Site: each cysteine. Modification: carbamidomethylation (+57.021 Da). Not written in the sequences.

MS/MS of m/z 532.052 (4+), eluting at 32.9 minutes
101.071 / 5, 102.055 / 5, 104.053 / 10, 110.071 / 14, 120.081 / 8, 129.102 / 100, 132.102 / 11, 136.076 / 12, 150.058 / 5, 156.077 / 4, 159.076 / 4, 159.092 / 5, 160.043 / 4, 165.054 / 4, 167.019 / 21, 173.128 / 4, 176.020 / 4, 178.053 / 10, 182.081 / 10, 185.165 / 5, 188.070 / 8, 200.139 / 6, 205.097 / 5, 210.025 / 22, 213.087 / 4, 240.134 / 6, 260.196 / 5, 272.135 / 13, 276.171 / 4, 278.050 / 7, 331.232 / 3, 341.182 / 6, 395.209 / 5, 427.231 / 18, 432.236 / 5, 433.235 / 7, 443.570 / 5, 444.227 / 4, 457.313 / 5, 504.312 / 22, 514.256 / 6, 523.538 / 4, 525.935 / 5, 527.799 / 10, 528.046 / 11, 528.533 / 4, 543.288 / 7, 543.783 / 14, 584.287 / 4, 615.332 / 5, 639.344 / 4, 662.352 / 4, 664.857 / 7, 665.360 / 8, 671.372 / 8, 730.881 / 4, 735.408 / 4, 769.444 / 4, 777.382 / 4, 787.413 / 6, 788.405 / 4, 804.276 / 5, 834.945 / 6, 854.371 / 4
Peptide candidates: {"KSLKPDKPDSEEQAKIAKL": "90%"}
Matched intensity: 16% | Bond coverage: 6 of 18 | Organism: Homo sapiens | Measured neutral mass: 2124.179 Da | Residues whose order the peaks leave open: K1-K4, P5-K7, P8-A14, K15-I16
Assignments:
ion	m/z
y1	132.102
y2	260.196
y3	331.232
y12^2+	664.857
y12^3+	443.570
y15^2+	834.945
b4	457.313
b14^2+	777.382
b18^3+	665.360
precursor-NH3^4+	527.799
imm(Q)	101.071
imm(E)	102.055
precursor-NH3^4+ isotope	528.046

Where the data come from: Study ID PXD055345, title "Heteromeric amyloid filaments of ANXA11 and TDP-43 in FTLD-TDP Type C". The sample is from Homo sapiens. Sample details: material: prefrontal cortex, sarkosyl-insoluble filament extract; clinical group: FTLD-TDP type C; extract: sarkosyl-insoluble, chymotrypsin digest; fraction: 2. Enzyme: chymotrypsin. Instrument used: Q Exactive Plus. Fragmentation used: HCD.